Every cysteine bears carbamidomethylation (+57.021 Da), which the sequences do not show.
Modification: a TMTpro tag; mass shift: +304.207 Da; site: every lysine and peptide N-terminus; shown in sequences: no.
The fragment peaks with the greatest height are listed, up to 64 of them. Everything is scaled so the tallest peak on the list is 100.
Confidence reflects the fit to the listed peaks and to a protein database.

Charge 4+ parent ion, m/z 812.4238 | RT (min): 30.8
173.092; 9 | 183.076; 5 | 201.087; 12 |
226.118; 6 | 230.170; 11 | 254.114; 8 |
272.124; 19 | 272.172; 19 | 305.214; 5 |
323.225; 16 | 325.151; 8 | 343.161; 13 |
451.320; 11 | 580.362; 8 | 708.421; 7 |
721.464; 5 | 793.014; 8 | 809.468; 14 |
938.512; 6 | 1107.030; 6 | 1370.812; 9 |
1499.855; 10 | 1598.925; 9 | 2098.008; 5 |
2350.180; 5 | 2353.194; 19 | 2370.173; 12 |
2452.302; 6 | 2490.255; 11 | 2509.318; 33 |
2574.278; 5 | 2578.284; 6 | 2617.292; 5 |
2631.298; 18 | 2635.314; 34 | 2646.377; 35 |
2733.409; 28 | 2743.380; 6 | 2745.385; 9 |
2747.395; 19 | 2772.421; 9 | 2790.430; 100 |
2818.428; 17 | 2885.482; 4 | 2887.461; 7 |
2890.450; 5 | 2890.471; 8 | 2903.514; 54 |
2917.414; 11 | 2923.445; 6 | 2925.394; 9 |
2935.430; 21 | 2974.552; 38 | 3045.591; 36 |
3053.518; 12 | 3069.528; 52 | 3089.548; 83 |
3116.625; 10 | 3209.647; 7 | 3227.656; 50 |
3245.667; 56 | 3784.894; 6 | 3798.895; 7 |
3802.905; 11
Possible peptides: {"EAAALGSHGSCSSEVEKETQEK": "90%"}
PTMs: only the fixed ones; Monoisotopic mass: 3245.6656 Da; Error: +0.2 ppm; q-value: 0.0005; Stretches of unproven order: E1-E14
Annotated peaks:
451.32	y1
580.36	y2
708.42	y3
809.47	y4
938.51	y5
1370.81	y6
1499.86	y7
1598.93	y8
305.21	tag ion

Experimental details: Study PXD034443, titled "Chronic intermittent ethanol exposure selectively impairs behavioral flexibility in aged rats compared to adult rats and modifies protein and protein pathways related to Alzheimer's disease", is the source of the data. Organism of origin: Rattus norvegicus. Experimental condition: material: hippocampus; time: young adult (8 weeks old at start); tmt mix: ethanol gavage and water gavage rats; fraction: 17. Enzyme used for proteolysis: trypsin. Instrument | Q Exactive HF.